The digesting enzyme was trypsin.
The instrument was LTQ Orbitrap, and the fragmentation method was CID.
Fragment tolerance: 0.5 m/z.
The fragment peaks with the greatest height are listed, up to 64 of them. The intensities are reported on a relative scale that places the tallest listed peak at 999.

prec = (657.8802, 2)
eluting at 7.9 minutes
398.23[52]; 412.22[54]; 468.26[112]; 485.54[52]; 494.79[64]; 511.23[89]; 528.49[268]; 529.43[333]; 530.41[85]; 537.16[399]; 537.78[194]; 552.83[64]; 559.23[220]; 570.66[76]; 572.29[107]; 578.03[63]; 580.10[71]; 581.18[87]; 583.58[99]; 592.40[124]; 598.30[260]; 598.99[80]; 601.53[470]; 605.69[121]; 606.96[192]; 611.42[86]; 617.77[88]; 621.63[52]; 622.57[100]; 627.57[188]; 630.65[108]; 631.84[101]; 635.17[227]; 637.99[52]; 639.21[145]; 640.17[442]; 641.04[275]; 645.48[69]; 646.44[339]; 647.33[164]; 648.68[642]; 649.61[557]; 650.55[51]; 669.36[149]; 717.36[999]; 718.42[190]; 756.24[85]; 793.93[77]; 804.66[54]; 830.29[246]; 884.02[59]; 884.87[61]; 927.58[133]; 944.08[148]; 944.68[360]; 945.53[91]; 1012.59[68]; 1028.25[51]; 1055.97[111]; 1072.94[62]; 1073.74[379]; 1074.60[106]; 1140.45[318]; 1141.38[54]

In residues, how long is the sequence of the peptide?
It has 11 residues.

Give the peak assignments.
468.26 = b4-NH3 | 537.16 = y9^2+ | 559.23 = y4 | 598.30 = b5 | 601.53 = y10^2+ | 646.44 = y5 | 647.33 = y5 isotope | 648.68 = precursor-H2O^2+ | 669.36 = b6 | 717.36 = y6 | 718.42 = y6 isotope | 756.24 = b7 | 830.29 = y7 | 944.68 = y8 | 945.53 = y8 isotope | 1012.59 = b9 | 1073.74 = y9 | 1074.60 = y9 isotope | 1140.45 = b10 | 1141.38 = b10 isotope

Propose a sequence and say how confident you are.
LKENIASQQKR
Reliability: confident

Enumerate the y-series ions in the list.
y4, y5, y6, y7, y8, y9 and y10.

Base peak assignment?
m/z 717.36 represents y6, namely the last 6 residues (ASQQKR), charge 1+.

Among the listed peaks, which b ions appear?
b5, b6, b7, b9 and b10.